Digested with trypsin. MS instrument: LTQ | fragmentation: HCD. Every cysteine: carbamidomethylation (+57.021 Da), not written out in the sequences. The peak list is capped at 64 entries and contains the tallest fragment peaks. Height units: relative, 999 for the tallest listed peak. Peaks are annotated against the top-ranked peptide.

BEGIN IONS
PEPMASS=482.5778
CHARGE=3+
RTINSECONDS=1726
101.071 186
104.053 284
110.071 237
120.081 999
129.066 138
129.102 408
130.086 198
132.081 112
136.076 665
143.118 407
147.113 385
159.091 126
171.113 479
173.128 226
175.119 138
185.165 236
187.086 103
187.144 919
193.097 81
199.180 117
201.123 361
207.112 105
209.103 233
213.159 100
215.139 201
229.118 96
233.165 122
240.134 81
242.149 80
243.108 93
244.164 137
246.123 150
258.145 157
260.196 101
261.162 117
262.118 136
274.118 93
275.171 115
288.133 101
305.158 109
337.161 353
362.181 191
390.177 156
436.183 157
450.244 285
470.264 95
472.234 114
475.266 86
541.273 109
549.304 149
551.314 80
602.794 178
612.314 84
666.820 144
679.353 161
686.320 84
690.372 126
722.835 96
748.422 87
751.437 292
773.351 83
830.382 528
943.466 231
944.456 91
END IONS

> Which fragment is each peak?
110.071: immonium H, 120.081: immonium F, 129.102: y(1)-H2O, 130.086: y(1)-NH3, 143.118: a(2), 147.113: y(1), 171.113: b(2), 242.149: b(3), 243.108: int. GAGG, 258.145: y(2)-H2O, 262.118: int. GGF, 436.183: y(3), 472.234: y(8)++, 602.794: y(11)++, 666.820: y(13)++, 686.320: y(5), 773.351: y(6), 830.382: y(7), 943.466: y(8)

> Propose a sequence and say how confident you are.
IGAGGFIGSHLCEK
Assignment confidence: 99%

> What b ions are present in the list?
b2 and b3.

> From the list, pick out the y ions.
y1, y3, y5, y6, y7, y8, y11 and y13.